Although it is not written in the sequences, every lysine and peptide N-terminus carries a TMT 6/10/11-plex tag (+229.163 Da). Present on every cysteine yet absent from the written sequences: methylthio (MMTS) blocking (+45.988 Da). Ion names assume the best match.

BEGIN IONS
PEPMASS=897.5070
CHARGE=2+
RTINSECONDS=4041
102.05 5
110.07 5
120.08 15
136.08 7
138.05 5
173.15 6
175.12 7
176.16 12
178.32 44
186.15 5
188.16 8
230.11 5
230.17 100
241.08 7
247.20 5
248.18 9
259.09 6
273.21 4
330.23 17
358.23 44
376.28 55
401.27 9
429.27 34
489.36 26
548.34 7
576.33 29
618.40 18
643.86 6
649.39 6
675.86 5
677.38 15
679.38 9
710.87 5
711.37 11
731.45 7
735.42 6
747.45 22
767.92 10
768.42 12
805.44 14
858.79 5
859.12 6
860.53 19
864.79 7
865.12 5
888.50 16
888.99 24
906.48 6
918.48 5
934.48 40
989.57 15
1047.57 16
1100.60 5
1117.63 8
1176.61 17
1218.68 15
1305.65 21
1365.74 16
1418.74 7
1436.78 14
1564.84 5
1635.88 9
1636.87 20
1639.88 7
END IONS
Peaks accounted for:
376.28 → y1
489.36 → y2
618.40 → y3
747.45 → y4
860.53 → y5
989.57 → y6
1117.63 → y7
1218.68 → y8
1365.74 → y9
1436.78 → y10
358.23 → b1
429.27 → b2
576.33 → b3
677.38 → b4
805.44 → b5
934.48 → b6
1047.57 → b7
1176.61 → b8
1305.65 → b9
1418.74 → b10
1100.60 → y7-17
330.23 → a1
401.27 → a2
548.34 → a3
649.39 → a4
906.48 → a6
888.50 → parent-18^2
888.99 → parent-17^2
230.11 → TQ internal
241.08 → EE-18 internal
259.09 → EE internal
102.05 → immonium E
120.08 → immonium F
230.17 → intact tag
Suggested sequence: QAFTQQ(deam)IEELK
Probability correct: 0.99
Elemental formula: C75[13C]8H134N16[15N]2O25
Theoretical neutral mass: 1792.9977 Da
Precursor error: +1.0 ppm
Bonds covered: 10 of 10
Measured neutral mass: 1792.999 Da

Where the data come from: Sampled organism(s): Mus musculus. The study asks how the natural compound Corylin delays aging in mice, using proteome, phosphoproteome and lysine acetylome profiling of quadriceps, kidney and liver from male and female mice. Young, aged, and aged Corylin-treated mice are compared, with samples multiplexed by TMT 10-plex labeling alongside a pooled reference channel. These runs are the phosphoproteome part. Conditions of this sample: strain: C57BL/6J; material: quadriceps muscle; extract: TiO2 phosphopeptide enrichment (acetyl-lysine flow-through); sex: male; mixed groups: young, aged, aged + Corylin, pooled reference. Proteolytic enzyme: trypsin. The experiment used Orbitrap Fusion Lumos as its mass spectrometer.